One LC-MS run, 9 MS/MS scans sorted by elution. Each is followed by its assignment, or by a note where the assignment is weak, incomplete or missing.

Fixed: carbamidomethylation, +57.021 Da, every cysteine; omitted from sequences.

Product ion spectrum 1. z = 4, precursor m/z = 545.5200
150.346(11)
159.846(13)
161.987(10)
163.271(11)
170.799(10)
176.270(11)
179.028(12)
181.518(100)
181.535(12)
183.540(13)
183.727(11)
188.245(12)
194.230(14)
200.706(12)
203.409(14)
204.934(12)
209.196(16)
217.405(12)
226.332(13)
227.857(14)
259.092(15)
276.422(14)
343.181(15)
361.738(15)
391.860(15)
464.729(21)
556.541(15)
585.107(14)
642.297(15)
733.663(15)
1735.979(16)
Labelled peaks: none
Candidates: no confident match

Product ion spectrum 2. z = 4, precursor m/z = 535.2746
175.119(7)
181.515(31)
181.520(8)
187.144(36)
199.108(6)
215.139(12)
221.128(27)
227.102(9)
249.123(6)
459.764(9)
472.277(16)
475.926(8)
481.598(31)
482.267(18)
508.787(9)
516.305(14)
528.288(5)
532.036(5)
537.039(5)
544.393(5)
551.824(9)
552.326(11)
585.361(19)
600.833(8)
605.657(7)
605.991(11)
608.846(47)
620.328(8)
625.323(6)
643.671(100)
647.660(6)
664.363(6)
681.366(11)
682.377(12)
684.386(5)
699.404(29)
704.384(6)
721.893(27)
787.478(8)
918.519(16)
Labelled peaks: none
Candidates: unknown

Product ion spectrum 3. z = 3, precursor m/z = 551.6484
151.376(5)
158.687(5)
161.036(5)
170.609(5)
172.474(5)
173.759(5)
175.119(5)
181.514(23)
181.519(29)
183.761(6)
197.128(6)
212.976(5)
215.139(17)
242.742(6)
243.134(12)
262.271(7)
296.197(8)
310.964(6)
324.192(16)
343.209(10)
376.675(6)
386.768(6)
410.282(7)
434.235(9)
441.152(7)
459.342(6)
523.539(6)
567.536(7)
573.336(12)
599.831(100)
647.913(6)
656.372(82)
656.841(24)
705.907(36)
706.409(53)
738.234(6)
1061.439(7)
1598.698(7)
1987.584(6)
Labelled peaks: 175.12 is y1, 343.21 is y6^2+, 599.83 is y11^2+, 656.37 is y12^2+, 705.91 is y13^2+, 243.13 is b2, 324.19 is b3-18, 215.14 is a2, 706.41 is y13^2+ 13C
Candidates:
- EIVLGEVLDRTPGVR, probable, 90%
Elemental formula: C72H125N21O23
Precursor mass error: -1.4 ppm
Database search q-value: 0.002

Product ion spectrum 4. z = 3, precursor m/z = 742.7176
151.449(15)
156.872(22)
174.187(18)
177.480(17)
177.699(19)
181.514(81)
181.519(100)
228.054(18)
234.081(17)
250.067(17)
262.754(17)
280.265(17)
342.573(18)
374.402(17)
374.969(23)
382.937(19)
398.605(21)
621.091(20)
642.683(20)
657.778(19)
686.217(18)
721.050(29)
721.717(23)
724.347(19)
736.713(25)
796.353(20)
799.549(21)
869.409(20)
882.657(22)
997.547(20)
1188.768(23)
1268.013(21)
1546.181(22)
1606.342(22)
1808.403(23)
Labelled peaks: none
Candidates: no reliable match

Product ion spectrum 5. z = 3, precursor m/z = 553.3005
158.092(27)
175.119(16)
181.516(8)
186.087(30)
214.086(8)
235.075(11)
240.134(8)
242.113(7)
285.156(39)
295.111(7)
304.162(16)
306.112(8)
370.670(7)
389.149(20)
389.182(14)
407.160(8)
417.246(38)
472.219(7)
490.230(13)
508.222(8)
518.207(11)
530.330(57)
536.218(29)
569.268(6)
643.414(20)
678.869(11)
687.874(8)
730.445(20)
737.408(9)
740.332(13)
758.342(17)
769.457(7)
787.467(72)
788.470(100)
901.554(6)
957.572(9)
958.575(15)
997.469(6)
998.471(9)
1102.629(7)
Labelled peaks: none
Candidates: no confident match

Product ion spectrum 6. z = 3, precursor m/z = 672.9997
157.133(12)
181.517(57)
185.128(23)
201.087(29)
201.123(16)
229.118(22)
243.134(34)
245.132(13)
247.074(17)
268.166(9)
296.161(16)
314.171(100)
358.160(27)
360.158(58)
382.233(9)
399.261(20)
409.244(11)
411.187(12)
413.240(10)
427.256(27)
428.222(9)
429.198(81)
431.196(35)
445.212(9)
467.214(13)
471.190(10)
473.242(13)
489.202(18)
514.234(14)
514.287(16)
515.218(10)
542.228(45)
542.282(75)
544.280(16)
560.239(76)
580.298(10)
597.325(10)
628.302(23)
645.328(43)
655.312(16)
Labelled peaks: none
Candidates: no confident match

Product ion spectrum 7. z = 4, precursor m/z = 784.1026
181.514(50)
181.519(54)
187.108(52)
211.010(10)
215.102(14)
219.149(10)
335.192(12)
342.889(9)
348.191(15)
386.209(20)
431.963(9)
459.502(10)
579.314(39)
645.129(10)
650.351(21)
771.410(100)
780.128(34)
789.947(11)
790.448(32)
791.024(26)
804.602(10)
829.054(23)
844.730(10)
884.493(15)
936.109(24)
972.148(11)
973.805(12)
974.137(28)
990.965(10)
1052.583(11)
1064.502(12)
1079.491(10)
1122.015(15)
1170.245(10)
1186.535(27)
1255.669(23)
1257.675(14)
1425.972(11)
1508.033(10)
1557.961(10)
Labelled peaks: none
Candidates: no peptide assigned

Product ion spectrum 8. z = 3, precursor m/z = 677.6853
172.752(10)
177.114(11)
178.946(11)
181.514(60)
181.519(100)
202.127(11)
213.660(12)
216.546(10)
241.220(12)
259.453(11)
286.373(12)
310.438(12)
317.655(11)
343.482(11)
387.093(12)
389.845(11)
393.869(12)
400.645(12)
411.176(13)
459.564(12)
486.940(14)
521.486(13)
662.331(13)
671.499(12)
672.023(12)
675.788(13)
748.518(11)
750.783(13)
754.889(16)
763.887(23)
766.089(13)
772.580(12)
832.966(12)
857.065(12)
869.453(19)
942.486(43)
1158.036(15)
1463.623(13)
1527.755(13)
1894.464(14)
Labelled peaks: none
Candidates: unassigned

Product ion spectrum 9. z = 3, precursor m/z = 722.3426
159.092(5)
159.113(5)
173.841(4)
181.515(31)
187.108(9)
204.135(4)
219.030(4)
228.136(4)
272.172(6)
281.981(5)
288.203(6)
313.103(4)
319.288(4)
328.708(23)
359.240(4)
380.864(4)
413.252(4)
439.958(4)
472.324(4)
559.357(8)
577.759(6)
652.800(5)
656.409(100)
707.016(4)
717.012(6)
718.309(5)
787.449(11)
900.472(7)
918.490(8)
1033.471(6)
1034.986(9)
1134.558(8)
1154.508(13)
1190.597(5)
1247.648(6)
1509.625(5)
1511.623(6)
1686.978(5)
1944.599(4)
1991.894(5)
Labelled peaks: none
Candidates: no confident match
A peptide near this m/z would explain some peaks: VSWGSYHAITDM(+15.99)M(+15.99)PSLALR/3 at m/z 723.01, with 187.11 is b2, 288.20 is y2, 359.24 is y3, 472.32 is y4, 559.36 is y5, 656.41 is y6, 1511.62 is b13

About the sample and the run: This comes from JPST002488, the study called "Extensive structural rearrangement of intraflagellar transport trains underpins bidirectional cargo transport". In terms of species, the sample is from Chlamydomonas reinhardtii. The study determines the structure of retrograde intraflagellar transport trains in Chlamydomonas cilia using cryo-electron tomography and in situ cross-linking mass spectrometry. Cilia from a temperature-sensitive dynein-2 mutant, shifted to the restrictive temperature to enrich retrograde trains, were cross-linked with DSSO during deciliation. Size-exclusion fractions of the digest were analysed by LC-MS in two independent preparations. Protease for the digest: trypsin. The peptides were measured on Orbitrap Eclipse.